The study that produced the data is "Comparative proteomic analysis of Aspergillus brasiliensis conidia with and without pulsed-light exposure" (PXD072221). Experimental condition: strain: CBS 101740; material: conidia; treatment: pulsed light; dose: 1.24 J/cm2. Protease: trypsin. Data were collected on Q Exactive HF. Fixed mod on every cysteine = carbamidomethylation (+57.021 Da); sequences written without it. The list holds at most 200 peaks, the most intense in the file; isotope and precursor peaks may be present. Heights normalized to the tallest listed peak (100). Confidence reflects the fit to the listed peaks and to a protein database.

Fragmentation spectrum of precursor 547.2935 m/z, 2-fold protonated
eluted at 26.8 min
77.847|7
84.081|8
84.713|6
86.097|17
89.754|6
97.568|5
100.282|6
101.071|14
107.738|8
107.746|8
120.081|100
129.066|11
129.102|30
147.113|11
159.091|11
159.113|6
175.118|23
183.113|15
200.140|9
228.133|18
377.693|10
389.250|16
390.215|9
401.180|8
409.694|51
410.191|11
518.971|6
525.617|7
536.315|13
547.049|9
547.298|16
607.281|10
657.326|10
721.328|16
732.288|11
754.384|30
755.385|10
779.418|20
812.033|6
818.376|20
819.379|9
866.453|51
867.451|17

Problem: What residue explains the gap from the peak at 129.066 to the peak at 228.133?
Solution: The gap comes to 99.067. The residue that fits is valine (V), residue mass 99.068.

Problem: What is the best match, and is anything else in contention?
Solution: GAVSGWFGGKK
Est. probability: 99%

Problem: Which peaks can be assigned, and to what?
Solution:
- y1, 147.113
- y4, 389.250
- y5, 536.315
- y7, 779.418
- y7(2+), 390.215
- y8, 866.453
- b2, 129.066
- b3, 228.133
- y1-18, 129.102
- a2, 101.071
- a3, 200.140
- K-17 immonium, 84.081
- F immonium, 120.081
- W immonium, 159.091
- y8 isotope, 867.451

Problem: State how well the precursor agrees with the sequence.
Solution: The error is +0.7 ppm, given a calculated m/z of 547.2931.

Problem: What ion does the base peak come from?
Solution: m/z 120.081 = F immonium; the immonium ion of phenylalanine.

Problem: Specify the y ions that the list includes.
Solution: y1, y4, y5, y7 and y8.